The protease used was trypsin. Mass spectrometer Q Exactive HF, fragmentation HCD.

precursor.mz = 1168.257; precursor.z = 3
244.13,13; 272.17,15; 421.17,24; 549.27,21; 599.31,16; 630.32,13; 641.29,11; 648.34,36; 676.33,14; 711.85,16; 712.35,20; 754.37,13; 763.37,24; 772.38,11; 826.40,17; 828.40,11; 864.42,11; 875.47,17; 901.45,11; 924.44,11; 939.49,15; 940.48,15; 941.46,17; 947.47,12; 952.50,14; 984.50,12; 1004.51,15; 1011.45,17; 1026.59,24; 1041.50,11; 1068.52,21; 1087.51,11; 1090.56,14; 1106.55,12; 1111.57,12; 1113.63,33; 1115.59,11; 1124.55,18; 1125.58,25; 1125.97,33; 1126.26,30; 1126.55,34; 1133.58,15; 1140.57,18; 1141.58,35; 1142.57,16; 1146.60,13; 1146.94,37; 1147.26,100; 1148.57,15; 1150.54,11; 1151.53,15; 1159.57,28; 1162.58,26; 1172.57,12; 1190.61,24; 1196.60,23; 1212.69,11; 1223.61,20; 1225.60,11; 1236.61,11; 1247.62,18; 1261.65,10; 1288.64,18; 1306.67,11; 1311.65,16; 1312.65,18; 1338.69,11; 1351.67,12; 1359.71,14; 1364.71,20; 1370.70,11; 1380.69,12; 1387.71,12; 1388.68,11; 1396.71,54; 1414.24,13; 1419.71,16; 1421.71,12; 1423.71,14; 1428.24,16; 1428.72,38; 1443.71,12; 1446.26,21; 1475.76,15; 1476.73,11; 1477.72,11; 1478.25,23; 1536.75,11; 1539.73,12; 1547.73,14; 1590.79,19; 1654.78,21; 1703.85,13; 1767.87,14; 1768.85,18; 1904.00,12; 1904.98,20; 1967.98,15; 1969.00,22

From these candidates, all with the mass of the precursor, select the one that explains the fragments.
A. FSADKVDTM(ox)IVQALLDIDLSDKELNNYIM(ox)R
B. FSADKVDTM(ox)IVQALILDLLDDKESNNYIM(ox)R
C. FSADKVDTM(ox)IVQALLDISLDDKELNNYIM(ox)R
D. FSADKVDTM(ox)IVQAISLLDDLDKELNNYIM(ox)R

The answer is D.

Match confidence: almost certain, 99%
Annotated peaks: 421.17 b4, 549.27 b5, 630.32 b6-18, 648.34 b6, 676.33 b12(2+), 711.85 b13(2+), 712.35 y5, 763.37 b7, 826.40 y6, 864.42 b8, 939.49 y7, 952.50 y16-64(2+), 984.50 y16(2+), 1011.45 b9, 1068.52 y8, 1124.55 b10, 1140.57 y19(2+), 1162.58 precursor-17(3+), 1196.60 y9, 1223.61 b11, 1311.65 y10, 1312.65 y10 isotope, 1351.67 b12, 1370.70 y23(2+), 1387.71 b25-17(2+), 1419.71 y24-17(2+), 1428.24 y24(2+), 1475.76 y12-64, 1539.73 y12, 1590.79 y27-17(2+), 1654.78 y13, 1767.87 y14, 1967.98 y16, 1969.00 y16 isotope